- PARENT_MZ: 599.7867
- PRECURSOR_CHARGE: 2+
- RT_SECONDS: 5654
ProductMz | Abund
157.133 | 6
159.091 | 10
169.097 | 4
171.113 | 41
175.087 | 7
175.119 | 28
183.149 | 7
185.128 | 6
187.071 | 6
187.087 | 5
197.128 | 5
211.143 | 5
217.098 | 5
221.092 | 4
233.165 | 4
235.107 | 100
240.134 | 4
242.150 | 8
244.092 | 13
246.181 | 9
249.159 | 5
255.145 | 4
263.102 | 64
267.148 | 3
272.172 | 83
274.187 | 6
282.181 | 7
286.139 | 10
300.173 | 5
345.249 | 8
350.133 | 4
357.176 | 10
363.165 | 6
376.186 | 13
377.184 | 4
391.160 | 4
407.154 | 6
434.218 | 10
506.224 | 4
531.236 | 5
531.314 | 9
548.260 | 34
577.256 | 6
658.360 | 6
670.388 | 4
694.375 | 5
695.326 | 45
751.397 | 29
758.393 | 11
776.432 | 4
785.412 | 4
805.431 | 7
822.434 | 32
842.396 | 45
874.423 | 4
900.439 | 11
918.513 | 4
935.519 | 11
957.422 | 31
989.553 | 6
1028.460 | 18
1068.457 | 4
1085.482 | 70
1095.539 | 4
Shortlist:
* IGADFFNC(cam)VR - 0.99
Formula: C53H79N15O15S; Calculated monoisotopic mass: 1197.5601 Da; Precursor error: -1.0 ppm; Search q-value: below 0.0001; From protein: Elongation factor G (fusA, Q5LMR4); Location: 151-160; Organism: Ruegeria pomeroyi; Observed mass: 1197.559 Da; Order not shown by the fragments: none
Assigned peaks:
* 1085.482 = y9
* 695.326 = y5
* 842.396 = y6
* 171.113 = b2
* 548.260 = y4
* 957.422 = y7
* 175.119 = y1
* 1028.460 = y8
* 244.092 = int. GAD
* 434.218 = y3
* 357.176 = b4
* 242.150 = b3
* 274.187 = y2
* 531.236 = y4-NH3
* 391.160 = int. GADF
* 1068.457 = y9-NH3
* 506.224 = y8-NH3^2+

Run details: Species in the dataset: Alteromonas macleodii and Ruegeria pomeroyi DSS-3. The sample was digested using trypsin. Data acquired on Orbitrap Fusion.